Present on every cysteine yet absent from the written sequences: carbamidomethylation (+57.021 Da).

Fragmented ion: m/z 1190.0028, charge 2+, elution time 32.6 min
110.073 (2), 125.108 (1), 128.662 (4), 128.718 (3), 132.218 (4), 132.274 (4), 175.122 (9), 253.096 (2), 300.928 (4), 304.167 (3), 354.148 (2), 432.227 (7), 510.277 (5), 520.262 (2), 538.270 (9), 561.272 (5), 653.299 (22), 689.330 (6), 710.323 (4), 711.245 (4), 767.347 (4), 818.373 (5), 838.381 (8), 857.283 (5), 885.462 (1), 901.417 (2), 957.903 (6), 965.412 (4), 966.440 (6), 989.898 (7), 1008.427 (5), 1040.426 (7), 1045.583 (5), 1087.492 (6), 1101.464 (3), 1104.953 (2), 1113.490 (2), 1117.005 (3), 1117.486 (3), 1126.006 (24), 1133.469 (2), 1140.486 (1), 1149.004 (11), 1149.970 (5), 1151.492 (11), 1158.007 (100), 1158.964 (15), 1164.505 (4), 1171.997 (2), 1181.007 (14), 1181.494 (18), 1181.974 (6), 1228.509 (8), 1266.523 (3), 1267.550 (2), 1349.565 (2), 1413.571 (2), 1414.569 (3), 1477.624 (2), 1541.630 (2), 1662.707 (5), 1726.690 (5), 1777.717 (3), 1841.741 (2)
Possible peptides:
1) IGETHDGGAQM[Oxidation]DWM[Oxidation]EQEQER | confident, 99%
Mods: oxidation on M11 and oxidation on M14 | Chemical formula: C95H143N29O39S2 | Theoretical neutral mass: 2377.9539 Da | Mass error: +15.6 ppm | Explained intensity: 74% | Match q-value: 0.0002 | From protein: Elongation factor G (fusA, A0A1D2JVD7) | Position in protein: 40-59 | Precursor neutral mass: 2377.991 Da
Explained peaks:
110.073 2 imm. H
125.108 1 ?
128.662 4 ?
128.718 3 ?
132.218 4 ?
132.274 4 ?
175.122 9 y_1
253.096 2 ?
300.928 4 ?
304.167 3 y_2
354.148 2 int(THD)
432.227 7 y_3
510.277 5 a_5
520.262 2 b_5-H2O
538.270 9 b_5
561.272 5 y_4
653.299 22 b_6
689.330 6 y_5
710.323 4 b_7
711.245 4 ?
767.347 4 b_8
818.373 5 y_6
838.381 8 b_9
857.283 5 ?
885.462 1 ?
901.417 2 y_7-CH4SO
957.903 6 y_16-CH4SO^2
965.412 4 y_7
966.440 6 b_10
989.898 7 y_16^2
1008.427 5 y_17-CH4SO^2
1040.426 7 y_17^2
1045.583 5 ?
1087.492 6 y_8-CH4SO
1101.464 3 ?
1104.953 2 y_18^2
1113.490 2 b_11
1117.005 3 ?
1117.486 3 ?
1126.006 24 ?
1133.469 2 y_8-H2O
1140.486 1 ?
1149.004 11 ?
1149.970 5 ?
1151.492 11 y_8
1158.007 100 precursor-CH4SO^2
1158.964 15 ?
1164.505 4 b_12-CH4SO
1171.997 2 ?
1181.007 14 precursor-H2O^2
1181.494 18 precursor-NH3^2
1181.974 6 ?
1228.509 8 b_12
1266.523 3 y_9
1267.550 2 ?
1349.565 2 y_10-CH4SO
1413.571 2 y_10
1414.569 3 b_13
1477.624 2 y_11-CH4SO
1541.630 2 y_11
1662.707 5 y_14-CH4SO
1726.690 5 y_14
1777.717 3 ?
1841.741 2 y_15

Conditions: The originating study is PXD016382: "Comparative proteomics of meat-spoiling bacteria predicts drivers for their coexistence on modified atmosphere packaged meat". The digest was prepared with trypsin. Which instrument and fragmentation? Q Exactive HF-X and HCD.